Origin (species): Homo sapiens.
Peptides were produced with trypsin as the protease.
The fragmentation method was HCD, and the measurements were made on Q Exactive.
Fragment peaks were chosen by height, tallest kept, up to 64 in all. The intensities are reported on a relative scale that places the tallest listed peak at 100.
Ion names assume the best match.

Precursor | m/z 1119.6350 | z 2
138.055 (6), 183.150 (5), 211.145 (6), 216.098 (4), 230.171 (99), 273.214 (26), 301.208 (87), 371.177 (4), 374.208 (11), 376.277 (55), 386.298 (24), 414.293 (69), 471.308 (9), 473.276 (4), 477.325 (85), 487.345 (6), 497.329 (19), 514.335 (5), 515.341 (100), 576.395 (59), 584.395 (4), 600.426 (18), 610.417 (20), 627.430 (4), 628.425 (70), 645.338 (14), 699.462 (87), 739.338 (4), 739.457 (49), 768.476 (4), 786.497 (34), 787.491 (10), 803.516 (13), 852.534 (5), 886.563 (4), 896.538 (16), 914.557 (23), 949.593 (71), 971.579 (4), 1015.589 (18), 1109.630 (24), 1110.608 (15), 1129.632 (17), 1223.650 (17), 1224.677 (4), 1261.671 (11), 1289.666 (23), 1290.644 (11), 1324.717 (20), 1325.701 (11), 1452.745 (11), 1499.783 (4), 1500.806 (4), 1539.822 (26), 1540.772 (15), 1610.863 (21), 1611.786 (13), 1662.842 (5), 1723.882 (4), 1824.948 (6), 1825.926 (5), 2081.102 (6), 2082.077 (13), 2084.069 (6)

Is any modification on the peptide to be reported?
Yes. What should be reported: a TMT 6/10/11-plex tag on the N-terminus, carbamidomethylation on C10 and a TMT 6/10/11-plex tag on K16.

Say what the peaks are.
376.277 = y1, 477.325 = y2, 576.395 = y3, 739.457 = y4, 852.534 = y5, 949.593 = y6, 1109.630 = y7, 1223.650 = y8, 1324.717 = y9, 1452.745 = y10, 1539.822 = y11, 1610.863 = y12, 1824.948 = y14, 301.208 = b1, 414.293 = b2, 515.341 = b3, 628.425 = b4, 699.462 = b5, 786.497 = b6, 914.557 = b7, 1015.589 = b8, 1129.632 = b9, 1289.666 = b10, 1499.783 = b12, 1662.842 = b13, 497.329 = b3-H2O, 610.417 = b4-H2O, 768.476 = b6-H2O, 896.538 = b7-H2O, 273.214 = a1, 386.298 = a2, 487.345 = a3, 600.426 = a4, 886.563 = a7, 1110.608 = precursor-H2O++, 183.150 = int. PL-CO, 211.145 = int. PL, 216.098 = int. SQ, 371.177 = int. C[+57.0215]PL, 374.208 = int. PLY, 473.276 = int. PLYV, 230.171 = intact tag

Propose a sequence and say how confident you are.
{"[+229.1629]-AITIASQTNC[+57.0215]PLYVTK[+229.1629]": "near certain, 99%"}

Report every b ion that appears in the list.
b1, b2, b3, b4, b5, b6, b7, b8, b9, b10, b12 and b13.